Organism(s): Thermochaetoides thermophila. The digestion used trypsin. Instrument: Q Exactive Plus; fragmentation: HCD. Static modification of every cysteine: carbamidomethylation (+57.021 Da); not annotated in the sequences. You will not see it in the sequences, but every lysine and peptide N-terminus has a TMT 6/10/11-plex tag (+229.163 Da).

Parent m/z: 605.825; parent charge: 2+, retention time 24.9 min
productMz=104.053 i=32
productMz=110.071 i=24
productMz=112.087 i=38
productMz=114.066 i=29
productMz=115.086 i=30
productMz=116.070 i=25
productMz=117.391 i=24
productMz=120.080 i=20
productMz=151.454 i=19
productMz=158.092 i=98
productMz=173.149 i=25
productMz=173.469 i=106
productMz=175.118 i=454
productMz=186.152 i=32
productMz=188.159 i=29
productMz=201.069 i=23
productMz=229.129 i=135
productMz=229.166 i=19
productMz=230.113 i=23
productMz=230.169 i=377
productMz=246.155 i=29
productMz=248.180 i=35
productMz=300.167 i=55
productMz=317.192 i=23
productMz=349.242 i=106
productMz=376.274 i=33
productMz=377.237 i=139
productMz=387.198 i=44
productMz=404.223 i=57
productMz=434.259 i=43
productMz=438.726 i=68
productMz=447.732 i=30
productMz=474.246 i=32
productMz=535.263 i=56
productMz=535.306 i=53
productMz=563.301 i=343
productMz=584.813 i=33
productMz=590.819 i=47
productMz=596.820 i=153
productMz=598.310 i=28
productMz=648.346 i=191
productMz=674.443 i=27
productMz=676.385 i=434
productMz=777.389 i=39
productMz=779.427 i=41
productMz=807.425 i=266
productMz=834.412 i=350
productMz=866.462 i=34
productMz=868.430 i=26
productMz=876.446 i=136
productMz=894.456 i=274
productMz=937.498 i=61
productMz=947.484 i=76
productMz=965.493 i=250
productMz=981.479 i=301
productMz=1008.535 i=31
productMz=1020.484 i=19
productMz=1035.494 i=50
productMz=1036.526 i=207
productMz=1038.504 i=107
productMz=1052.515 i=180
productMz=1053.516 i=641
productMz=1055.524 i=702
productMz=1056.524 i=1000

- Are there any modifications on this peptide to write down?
  No, none.

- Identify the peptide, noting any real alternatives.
  1) FGELMSAAR - near certain, 99%

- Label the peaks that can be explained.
  104.053,M immonium
112.087,R-NH3 immonium
120.080,F immonium
158.092,y1-NH3
175.118,y1
229.129,y2-NH3
230.113,SAA internal
230.169,whole tag
246.155,y2
300.167,y3-NH3
317.192,y3
349.242,a1
377.237,b1
387.198,y4-NH3
404.223,y4
434.259,b2
535.263,y5
535.306,a3
563.301,b3
596.820,parent-H2O^2
648.346,y6
676.385,b4
777.389,y7
779.427,a5
807.425,b5
834.412,y8
866.462,a6
876.446,b6-H2O
894.456,b6
937.498,a7
947.484,b7-H2O
965.493,b7
1008.535,a8
1036.526,b8

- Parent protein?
  ATP synthase subunit 5, mitochondrial (CTHT_0005850, G0RY90, Chaetomium thermophilum), residues 138 to 146.